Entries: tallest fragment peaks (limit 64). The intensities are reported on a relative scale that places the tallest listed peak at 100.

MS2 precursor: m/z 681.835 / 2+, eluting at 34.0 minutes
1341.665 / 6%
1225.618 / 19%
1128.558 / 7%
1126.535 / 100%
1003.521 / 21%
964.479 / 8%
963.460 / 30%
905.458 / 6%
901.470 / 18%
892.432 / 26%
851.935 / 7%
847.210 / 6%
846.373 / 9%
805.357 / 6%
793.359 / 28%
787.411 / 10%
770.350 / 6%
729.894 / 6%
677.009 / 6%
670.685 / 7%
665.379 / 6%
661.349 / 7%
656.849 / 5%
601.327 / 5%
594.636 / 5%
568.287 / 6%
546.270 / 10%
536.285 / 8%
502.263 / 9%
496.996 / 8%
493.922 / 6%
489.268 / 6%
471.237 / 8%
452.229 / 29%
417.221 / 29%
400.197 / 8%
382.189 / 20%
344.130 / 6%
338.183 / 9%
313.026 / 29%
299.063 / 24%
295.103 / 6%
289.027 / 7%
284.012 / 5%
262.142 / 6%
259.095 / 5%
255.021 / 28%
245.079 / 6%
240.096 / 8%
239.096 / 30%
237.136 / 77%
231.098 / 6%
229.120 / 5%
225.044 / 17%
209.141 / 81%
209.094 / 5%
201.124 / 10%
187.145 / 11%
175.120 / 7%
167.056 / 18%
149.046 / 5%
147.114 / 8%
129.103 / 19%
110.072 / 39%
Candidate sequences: {"HVYAVGGFDGANR": "99%"}
PTMs: none
Molecular formula: C60H87N19O18
Intensity explained: 48%
Residues the ladder does not order: G6-D9, G10-N12
Peak identities:
mz,ion
110.07,imm(H)
175.12,y1+
209.14,a2+
237.14,b2+
382.19,b3-H2O+
400.20,b3+
417.22,y4+
471.24,b4+
793.36,y8+
892.43,y9+
963.46,y10+
1126.54,y11+
1225.62,y12+

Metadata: Sample species: Homo sapiens. Fragmentation | HCD.